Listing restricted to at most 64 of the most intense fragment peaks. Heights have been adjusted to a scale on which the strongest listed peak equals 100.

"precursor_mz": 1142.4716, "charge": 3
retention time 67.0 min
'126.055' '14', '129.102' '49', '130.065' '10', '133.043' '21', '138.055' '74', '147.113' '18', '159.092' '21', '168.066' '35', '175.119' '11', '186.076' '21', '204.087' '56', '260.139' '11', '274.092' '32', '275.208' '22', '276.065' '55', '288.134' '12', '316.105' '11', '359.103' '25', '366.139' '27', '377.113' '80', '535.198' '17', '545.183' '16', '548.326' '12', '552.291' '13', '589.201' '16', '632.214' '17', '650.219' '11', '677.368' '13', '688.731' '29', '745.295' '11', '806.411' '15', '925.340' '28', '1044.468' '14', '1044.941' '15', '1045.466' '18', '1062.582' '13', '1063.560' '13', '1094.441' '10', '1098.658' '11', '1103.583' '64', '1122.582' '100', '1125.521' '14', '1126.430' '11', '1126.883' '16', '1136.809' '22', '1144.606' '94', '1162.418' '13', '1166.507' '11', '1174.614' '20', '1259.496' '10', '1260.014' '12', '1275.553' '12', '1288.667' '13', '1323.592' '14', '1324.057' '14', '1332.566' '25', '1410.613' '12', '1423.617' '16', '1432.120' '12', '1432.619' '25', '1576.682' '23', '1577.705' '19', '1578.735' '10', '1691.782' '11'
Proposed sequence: C[Carbamidomethyl]DTWSINSMGADGTTVDC[Carbamidomethyl]QNAPTVEEC[Carbamidomethyl]LKK + a calcium ion in place of two protons (+37.947 Da) (site open)
Reliability: about even, 40%
Next best: anything else (about even, 60%)
Measured neutral mass: 3424.393 Da
Peaks accounted for: 129.102 y1-18, 133.043 a1, 147.113 y1, 159.092 imm W, 275.208 y2, 276.065 b2, 359.103 b3-18, 377.113 b3, 545.183 b4-18, 548.326 y4, 552.291 y9(2+), 632.214 b5-18, 650.219 b5, 677.368 y5, 745.295 b6-18, 806.411 y6, 1103.583 y9, 1136.809 precursor-17(3+), 1174.614 y10, 1288.667 y11, 1423.617 y26-17(2+), 1432.120 y26(2+), 1432.619 y26(2+) isotope, 1691.782 y14

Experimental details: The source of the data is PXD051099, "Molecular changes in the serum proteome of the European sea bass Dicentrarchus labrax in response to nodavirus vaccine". Sampled organism(s): Dicentrarchus labrax. Conditions of this sample: material: blood serum. Enzyme: trypsin. Mass spectrometer used: Orbitrap Exploris 480.